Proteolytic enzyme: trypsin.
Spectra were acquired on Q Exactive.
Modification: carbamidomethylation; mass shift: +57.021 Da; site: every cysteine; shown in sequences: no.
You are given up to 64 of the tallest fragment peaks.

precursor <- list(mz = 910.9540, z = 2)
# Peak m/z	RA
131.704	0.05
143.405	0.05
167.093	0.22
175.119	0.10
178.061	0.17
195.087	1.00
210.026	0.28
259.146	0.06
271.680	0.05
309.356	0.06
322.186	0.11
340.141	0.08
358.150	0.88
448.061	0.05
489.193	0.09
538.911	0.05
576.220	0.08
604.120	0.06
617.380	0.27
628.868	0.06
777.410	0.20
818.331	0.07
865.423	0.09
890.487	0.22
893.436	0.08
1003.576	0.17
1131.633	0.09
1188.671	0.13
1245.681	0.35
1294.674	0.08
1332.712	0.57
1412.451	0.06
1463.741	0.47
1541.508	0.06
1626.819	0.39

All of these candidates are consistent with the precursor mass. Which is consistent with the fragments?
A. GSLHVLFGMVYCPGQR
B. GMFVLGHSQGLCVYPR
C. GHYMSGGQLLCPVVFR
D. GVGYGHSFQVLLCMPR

Candidate C. Matched ions (b and y): 1 for A, 1 for B, 17 for C and 1 for D.

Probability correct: 99%
Fragment assignments:
  175.119 y(1)
  322.186 y(2)
  617.380 y(5)
  777.410 y(6)
  890.487 y(7)
  1003.576 y(8)
  1131.633 y(9)
  1188.671 y(10)
  1245.681 y(11)
  1332.712 y(12)
  1463.741 y(13)
  1626.819 y(14)
  195.087 b(2)
  358.150 b(3)
  489.193 b(4)
  576.220 b(5)
  818.331 b(8)
  340.141 b(3)-H2O
  167.093 a(2)